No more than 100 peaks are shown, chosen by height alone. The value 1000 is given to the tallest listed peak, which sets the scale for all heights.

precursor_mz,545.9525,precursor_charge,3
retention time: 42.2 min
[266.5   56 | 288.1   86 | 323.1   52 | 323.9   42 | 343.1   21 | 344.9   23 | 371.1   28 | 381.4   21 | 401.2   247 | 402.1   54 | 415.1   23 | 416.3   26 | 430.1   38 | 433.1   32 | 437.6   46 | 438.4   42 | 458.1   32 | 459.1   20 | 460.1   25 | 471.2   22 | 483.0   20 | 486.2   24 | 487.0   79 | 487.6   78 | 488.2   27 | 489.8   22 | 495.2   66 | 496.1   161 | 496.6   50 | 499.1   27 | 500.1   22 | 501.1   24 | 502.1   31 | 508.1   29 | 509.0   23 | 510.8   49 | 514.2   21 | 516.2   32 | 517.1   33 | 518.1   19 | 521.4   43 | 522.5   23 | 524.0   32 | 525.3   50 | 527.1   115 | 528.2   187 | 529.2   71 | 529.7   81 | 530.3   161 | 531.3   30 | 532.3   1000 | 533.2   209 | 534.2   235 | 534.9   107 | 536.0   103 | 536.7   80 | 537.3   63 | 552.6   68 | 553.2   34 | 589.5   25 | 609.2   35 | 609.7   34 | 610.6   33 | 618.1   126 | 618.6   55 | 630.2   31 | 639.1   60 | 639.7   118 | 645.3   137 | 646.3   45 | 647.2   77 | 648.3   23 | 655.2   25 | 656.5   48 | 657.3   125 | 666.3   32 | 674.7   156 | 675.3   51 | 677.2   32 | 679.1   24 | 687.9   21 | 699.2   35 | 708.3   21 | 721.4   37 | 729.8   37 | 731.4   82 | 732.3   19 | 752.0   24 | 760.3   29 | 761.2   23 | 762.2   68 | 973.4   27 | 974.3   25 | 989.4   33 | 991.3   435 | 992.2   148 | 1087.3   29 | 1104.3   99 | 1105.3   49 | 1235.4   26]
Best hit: EIAGYILECENLLR
Estimated probability: 55%
Other possibilities: EKSNFTRQIEDLR (prob. 10%)
Precursor neutral mass: 1634.836 Da
Matched peaks (first sequence):
288.1 → y2
371.1 → b4
401.2 → y3
402.1 → y3+i
495.2 → y8(2+)
534.2 → b5
618.1 → b11(2+)
647.2 → b6
648.3 → b6+i
674.7 → b12(2+)
731.4 → b13(2+)
760.3 → b7
989.4 → y8
1235.4 → b11

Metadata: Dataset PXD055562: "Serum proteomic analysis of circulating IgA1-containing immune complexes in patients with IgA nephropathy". The sample analysed here came from Homo sapiens. The study asks which serum proteins travel with IgA1 in circulating immune complexes in IgA nephropathy. Serum IgA1 from patients and healthy controls was purified and separated by size exclusion chromatography into three molecular forms: immune complexes, polymeric IgA1 and monomeric IgA1. Each form was proteolytically digested and its proteome profiled by LC-MS. Conditions of this sample: material: blood serum; extract: monomeric IgA1 fraction. Proteolysis was carried out with trypsin. The data come from LTQ Orbitrap Velos. Fragment m/z values are accurate only to about 0.5.